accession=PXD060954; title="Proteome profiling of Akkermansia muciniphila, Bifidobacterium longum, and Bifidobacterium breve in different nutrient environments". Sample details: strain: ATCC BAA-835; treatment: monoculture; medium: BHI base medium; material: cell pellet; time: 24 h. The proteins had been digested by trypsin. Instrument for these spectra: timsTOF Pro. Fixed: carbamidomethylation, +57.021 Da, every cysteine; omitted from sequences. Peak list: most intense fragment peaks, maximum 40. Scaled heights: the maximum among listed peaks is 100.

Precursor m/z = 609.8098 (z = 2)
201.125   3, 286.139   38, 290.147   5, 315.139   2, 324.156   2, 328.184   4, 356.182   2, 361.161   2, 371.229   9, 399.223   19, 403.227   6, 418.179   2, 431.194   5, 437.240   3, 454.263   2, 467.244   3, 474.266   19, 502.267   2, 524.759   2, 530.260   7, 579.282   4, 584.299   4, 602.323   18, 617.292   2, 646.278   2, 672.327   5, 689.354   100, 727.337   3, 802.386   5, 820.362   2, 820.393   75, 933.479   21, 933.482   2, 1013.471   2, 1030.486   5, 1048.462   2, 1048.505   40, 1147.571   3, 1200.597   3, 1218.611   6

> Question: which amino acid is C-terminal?
The residue is arginine (R).

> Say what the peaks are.
* 290.15 = y2 +DR
* 403.23 = y3 +L
* 474.27 = y4 +A
* 602.32 = y5 +Q
* 689.35 = y6 +S
* 820.39 = y7 +M
* 933.48 = y8 +L
* 467.24 = y8²⁺
* 1048.51 = y9 +D
* 524.76 = y9²⁺
* 1147.57 = y10 +V
* 286.14 = b3 +AVD
* 399.22 = b4 +L
* 530.26 = b5 +M
* 617.29 = b6 +S
* 672.33 = y6-NH3
* 802.39 = y7-H2O
* 1030.49 = y9-H2O
* 727.34 = b7-H2O
* 371.23 = a4
* 502.27 = a5
* 1218.61 = p
* 328.18 = VDL internal

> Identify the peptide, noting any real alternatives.
AVDLMSQALDR
Confidence: almost certain
Not ruled out: n/a